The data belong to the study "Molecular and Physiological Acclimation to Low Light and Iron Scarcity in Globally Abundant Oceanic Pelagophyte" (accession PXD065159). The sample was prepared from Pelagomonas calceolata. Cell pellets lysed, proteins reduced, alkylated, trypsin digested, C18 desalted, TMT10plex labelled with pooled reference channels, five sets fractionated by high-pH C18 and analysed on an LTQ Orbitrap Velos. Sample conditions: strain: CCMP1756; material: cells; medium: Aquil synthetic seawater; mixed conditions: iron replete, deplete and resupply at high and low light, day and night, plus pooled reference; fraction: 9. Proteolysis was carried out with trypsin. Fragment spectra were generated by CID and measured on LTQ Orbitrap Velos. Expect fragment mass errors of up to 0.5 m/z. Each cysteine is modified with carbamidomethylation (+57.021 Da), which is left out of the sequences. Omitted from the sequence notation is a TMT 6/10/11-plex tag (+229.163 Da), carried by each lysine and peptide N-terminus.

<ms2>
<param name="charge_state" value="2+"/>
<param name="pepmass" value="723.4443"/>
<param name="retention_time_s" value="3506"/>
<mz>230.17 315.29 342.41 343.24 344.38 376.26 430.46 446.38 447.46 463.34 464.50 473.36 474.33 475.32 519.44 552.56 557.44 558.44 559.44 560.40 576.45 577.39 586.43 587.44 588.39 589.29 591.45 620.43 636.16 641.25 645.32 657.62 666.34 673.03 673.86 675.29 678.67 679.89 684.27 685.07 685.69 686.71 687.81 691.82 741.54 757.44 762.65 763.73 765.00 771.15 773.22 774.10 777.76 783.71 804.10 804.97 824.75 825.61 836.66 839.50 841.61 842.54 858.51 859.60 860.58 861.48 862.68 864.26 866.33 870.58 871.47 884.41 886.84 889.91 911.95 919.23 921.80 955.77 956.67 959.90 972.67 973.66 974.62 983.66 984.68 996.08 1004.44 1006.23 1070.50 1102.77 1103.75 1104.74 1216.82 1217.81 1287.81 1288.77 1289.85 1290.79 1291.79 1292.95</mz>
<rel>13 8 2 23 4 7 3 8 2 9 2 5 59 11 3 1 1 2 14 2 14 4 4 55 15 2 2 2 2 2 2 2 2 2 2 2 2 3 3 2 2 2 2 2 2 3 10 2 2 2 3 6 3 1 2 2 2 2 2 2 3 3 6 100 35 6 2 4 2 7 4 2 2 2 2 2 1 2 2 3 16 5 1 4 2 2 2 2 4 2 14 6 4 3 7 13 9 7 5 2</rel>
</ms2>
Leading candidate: LMLPGELSK - 99%
Mods: only the fixed ones
Molecular formula: C60[13C]8H118N12[15N]2O17S
Precursor error: +0.8 ppm
Intensity explained: 67%
Precursor neutral mass: 1444.874 Da
Fragment ions: y1 at 376.26 | y2 at 463.34 | y3 at 576.45 | y5 at 762.65 | y6 at 859.60 | y6++ at 430.46 | y7 at 972.67 | y8 at 1103.75 | b1 at 343.24 | b2 at 474.33 | b3 at 587.44 | b6 at 870.58 | b7 at 983.66 | y3-H2O at 558.44 | y6-H2O at 841.61 | a1 at 315.29 | a3 or y3-NH3 at 559.44 | y2 13C at 464.50 | b2 13C at 475.32 | y3 13C at 577.39 | b3 13C at 588.39 | y5 13C at 763.73 | y6 13C at 860.58 | b6 13C at 871.47 | y7 13C at 973.66 | b7 13C at 984.68 | y8 13C at 1104.74